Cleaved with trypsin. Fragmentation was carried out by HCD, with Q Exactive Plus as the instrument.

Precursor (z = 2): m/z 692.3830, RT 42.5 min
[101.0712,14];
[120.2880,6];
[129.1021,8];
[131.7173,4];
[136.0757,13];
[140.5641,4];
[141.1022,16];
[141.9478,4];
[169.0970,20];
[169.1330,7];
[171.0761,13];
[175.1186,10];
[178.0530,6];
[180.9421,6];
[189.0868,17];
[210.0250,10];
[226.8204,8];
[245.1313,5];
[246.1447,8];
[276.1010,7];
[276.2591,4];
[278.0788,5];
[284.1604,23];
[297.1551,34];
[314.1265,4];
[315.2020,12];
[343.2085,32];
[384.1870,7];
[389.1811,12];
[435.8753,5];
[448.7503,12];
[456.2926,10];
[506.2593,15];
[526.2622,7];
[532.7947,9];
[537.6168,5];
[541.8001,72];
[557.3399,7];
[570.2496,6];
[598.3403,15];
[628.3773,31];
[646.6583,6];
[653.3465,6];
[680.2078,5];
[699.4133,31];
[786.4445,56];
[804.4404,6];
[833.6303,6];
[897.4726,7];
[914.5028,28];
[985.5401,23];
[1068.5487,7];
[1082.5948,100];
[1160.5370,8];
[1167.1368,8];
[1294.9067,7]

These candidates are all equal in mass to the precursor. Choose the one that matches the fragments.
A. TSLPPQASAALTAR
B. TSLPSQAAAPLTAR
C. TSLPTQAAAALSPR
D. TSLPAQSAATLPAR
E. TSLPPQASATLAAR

Option D: TSLPAQSAATLPAR.

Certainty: 99%
Ions assigned: 175.12 -> y1, 343.21 -> y3, 456.29 -> y4, 557.34 -> y5, 628.38 -> y6, 699.41 -> y7, 786.44 -> y8, 914.50 -> y9, 985.54 -> y10, 1082.59 -> y11, 541.80 -> y11++, 598.34 -> y12++, 189.09 -> b2, 897.47 -> y9-NH3, 448.75 -> y9-H2O++, 532.79 -> y11-H2O++, 171.08 -> b2-H2O, 284.16 -> b3-H2O, 141.10 -> PA-CO internal, 169.10 -> PA internal, 297.16 -> PAQ internal, 384.19 -> PAQS internal, 526.26 -> PAQSAA internal, 101.07 -> Q immonium